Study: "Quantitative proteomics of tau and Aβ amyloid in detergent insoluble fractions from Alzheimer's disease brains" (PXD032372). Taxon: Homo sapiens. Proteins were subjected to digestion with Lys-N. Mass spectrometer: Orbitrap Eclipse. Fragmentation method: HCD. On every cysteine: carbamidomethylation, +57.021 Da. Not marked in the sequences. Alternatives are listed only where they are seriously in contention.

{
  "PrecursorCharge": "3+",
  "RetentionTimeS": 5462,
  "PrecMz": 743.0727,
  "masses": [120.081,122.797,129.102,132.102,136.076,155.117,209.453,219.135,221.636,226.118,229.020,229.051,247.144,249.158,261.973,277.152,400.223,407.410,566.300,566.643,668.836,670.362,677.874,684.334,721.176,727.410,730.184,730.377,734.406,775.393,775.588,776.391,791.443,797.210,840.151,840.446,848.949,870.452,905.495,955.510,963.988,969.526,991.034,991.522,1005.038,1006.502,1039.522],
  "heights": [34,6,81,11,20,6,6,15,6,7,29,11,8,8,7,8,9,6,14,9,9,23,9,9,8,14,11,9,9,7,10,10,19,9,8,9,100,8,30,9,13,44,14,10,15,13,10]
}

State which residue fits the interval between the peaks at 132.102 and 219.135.
The peaks are 87.033 apart, matching serine (S) with residue mass 87.032.

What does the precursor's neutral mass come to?
It is 2226.196 Da, since (m/z − 1.00728) × 3 gives that value.

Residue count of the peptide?
Its length is 19 residues.

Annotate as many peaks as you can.
132.102 y1 | 219.135 y2 | 400.223 b3 | 677.874 b11++ | 727.410 b12++ | 791.443 b13++ | 848.949 b14++ | 905.495 b15++ | 969.526 b16++ | 1005.038 b17++ | 840.446 b14-NH3++

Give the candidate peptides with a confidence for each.
KRDDVTLLRQEVQDLQASL 99%

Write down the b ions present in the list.
b3, b11, b12, b13, b14, b15, b16 and b17.

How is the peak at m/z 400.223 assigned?
m/z 400.223 is labelled b3, which refers to the first 3 residues (KRD), charge 1+.